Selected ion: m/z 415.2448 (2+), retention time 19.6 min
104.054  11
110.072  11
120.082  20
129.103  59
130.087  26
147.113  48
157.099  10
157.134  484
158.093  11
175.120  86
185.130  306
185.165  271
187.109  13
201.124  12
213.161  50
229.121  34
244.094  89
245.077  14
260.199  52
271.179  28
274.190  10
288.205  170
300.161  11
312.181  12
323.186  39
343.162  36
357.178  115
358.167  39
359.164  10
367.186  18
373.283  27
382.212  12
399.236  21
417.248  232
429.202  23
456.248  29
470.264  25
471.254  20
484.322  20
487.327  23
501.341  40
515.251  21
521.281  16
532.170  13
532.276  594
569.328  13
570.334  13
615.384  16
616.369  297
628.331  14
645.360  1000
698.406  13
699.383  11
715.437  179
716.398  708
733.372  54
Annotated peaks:
a(2) 157.13
y(1)-NH3 158.09
y(1) 175.12
b(2) 185.13
int(ID-CO) 201.12
int(ID) 229.12
int(DE) 245.08
y(2)-NH3 271.18
y(2) 288.21
y(5) 2+ 323.19
y(3)-H2O 399.24
y(3) 417.25
int(AIDE) 429.20
y(4)-NH3 515.25
y(4) 532.28
y(5)-NH3 628.33
y(5) 645.36
y(6) 716.40
Top candidate: LAIDEIR
Confidence: firm
Calculated mass: 828.4705 Da
Explained intensity: 69%
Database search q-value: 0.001
From protein: Macro domain protein (DEACI_0411, A0A8S0Y1V8)
Protein positions: 144-150
Taxon: Acididesulfobacillus acetoxydans

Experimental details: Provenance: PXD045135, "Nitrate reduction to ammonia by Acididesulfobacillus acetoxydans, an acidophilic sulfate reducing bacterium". The origin of the sample is Acididesulfobacillus acetoxydans. Cells sonicated, proteins reduced, alkylated, captured by protein aggregation capture, trypsin digested, C8 cleanup; nanoLC EASY-nLC1000 C18 50 min gradient, Orbitrap Exploris 480 DDA, MaxQuant LFQ. The sample: strain: DSM 29876; material: cells; medium: anoxic basal medium with glycerol and yeast extract; time: mid-exponential phase; treatment: nitrate as electron acceptor (20 mM nitrate). Protease for the digest: trypsin. Mass spectrometer: Orbitrap Exploris 480. Fragmentation method: HCD.